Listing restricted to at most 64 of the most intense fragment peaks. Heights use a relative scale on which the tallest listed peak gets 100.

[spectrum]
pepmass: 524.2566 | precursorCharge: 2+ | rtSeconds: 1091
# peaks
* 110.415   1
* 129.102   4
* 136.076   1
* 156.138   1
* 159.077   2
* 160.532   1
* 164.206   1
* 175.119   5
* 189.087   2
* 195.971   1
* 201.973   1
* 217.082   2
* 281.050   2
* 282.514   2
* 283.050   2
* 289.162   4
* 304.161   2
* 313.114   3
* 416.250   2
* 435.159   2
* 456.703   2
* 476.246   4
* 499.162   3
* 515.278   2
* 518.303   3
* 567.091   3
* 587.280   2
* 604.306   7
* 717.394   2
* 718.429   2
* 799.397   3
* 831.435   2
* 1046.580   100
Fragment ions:
ion	m/z
y1	175.119
a2	189.087
b2	217.082
y2	304.161
b3-H2O	313.114
y4	476.246
y5-NH3	587.280
y5	604.306
y6	717.394
y7	831.435
ID: ESNLQATER (prob. 0.99)
Modifications: none; Molecular formula: C41H70N14O18; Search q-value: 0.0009; From protein: Plasmalemma vesicle-associated protein (PLVAP, Q9BX97); Organism: Homo sapiens; Order not fixed by the main ion series: E1-S2, A6-T7

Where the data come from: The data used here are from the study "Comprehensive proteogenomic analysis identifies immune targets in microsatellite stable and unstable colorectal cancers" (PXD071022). This one is from Homo sapiens. Recorded for this sample: material: primary tumor tissue (colon); clinical group: colorectal adenocarcinoma; extract: HLA class I peptides (W6/32 immunoprecipitation). No protease digestion was performed before the peptides were measured. Note that the instrument was Orbitrap Ascend.